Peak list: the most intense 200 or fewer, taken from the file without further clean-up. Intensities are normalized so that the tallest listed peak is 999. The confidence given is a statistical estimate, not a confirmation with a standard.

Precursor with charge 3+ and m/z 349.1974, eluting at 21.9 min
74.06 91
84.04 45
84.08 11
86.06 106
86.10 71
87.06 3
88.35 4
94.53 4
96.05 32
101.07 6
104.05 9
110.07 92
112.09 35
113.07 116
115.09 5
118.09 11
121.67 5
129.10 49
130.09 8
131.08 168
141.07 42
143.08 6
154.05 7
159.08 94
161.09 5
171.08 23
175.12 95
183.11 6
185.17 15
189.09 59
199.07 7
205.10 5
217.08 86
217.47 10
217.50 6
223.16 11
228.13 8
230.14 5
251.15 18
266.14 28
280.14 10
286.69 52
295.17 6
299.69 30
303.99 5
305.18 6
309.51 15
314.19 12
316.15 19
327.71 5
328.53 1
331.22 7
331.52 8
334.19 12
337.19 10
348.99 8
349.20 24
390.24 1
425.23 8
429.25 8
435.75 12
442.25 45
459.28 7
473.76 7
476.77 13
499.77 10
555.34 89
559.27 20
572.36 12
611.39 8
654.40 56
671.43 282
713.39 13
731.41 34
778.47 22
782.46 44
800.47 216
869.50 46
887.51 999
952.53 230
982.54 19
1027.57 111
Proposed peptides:
1. GTSEVIQRR: secure, 99%
Precursor mass error: +2.6 ppm; Explained intensity: 70%; Cleavages seen: 7 of 8; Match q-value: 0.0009; Source protein: Paired amphipathic helix protein Sin3b (SIN3B, O75182); Protein positions: 534-542; Organism: Homo sapiens; Neutral mass: 1044.570 Da
Peak assignments:
y(7): 887.51
y(5): 671.43
y(6): 800.47
a(2): 131.08
y(1): 175.12
b(2): 159.08
imm(T): 74.06
y(4)-NH3: 555.34
int SE: 217.08
imm(L/I): 86.10
int TS: 189.09
y(5)-NH3: 654.40
y(4) 2+: 286.69
y(7)-H2O: 869.50
imm(E-H2O): 84.04
y(3)-NH3: 442.25
y(6)-H2O: 782.46
b(2)-H2O: 141.07
imm(R-NH3): 112.09
precursor 3+: 349.20
int TS-H2O: 171.08
int SEV: 316.15
y(2)-NH3: 314.19
y(7)-NH3 2+: 435.75
y(4): 572.36
y(2): 331.22
int SE-H2O: 199.07
y(3): 459.28
imm(Q): 101.07
y(5)-NH3 2+: 327.71
int TS-CO: 161.09
y(3) 2+: 230.14

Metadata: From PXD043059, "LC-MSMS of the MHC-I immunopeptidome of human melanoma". Species of origin: Homo sapiens. There was no protease digestion in this experiment. Instrument of acquisition: orbitrap.